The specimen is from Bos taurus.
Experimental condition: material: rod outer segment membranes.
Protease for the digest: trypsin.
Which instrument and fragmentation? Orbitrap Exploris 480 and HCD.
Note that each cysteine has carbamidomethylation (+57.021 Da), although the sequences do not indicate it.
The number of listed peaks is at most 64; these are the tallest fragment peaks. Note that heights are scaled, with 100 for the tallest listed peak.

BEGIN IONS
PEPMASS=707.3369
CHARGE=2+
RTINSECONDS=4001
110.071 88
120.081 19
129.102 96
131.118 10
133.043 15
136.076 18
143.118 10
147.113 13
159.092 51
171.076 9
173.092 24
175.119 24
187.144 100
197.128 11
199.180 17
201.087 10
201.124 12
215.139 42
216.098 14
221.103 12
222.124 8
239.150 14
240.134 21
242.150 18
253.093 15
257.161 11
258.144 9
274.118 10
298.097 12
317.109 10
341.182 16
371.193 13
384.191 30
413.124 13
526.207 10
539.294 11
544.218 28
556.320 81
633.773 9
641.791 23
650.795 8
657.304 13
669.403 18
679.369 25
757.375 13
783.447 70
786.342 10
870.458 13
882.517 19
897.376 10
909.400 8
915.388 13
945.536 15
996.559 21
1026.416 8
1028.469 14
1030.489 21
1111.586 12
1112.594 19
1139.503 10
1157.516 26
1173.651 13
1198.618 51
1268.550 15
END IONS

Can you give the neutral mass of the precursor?
Mass (neutral) 1412.659 Da, computed as (m/z − 1.00728) × 2.

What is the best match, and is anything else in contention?
KQELEEICHDL
ID confidence: secure, 99%
Close rivals: none

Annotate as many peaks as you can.
y3 384.191; y4 544.218; y5 657.304; y6 786.342; y7 915.388; y8 1028.469; y9 1157.516; b2 257.161; b6 757.375; b7 870.458; b8 1030.489; b10(2+) 641.791; y4-H2O 526.207; y7-H2O 897.376; y9-H2O 1139.503; y10-NH3 1268.550; b2-H2O 239.150; b2-NH3 240.134; int QEL 371.193; int CHD 413.124; imm. H 110.071; imm. C(cam) 133.043